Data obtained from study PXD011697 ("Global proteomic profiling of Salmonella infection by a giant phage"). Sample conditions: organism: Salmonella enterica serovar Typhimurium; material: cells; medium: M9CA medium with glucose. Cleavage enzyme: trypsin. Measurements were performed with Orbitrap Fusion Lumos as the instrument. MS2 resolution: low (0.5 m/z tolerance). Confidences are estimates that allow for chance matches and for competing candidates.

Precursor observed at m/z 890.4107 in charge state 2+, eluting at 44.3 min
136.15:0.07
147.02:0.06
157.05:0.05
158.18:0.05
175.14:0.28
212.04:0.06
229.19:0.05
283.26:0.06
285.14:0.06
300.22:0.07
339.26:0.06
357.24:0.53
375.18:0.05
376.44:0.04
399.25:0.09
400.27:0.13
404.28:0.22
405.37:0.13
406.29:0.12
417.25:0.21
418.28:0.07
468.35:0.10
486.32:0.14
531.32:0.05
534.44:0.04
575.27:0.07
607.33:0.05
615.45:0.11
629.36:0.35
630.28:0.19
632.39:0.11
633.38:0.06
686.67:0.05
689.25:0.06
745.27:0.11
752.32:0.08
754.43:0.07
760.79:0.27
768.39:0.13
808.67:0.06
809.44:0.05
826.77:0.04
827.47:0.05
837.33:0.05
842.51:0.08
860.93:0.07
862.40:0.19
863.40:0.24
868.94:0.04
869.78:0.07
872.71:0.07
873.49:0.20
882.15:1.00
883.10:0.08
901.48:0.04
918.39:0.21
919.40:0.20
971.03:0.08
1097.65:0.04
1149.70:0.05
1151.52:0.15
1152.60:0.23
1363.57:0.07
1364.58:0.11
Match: YPRPDSSDTEVESAAR (0.99)
PTMs: none
Elemental formula: C73H114N22O30
Theoretical neutral mass: 1778.8071 Da
Precursor mass error: -0.2 ppm
Cleavages seen: 7 of 15
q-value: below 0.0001
Order not shown by the fragments: Y1-P2, P4-D5, S6-D8, T9-E10, V11-E12, S13-A15
Fragment assignments:
y1-H2O: 157.05
y1: 175.14
y2-NH3: 229.19
y3-NH3: 300.22
b3-H2O: 399.25
b3-NH3: 400.27
y4: 404.28
b3: 417.25
b3 isotope: 418.28
a4: 486.32
b11-H2O^2 or y6-NH3: 615.45
b5: 629.36
b5 isotope: 630.28
y6: 632.39
y14^2: 760.79
y8: 862.40
b8-NH3: 901.48
b8: 918.39
y11: 1151.52
y13: 1363.57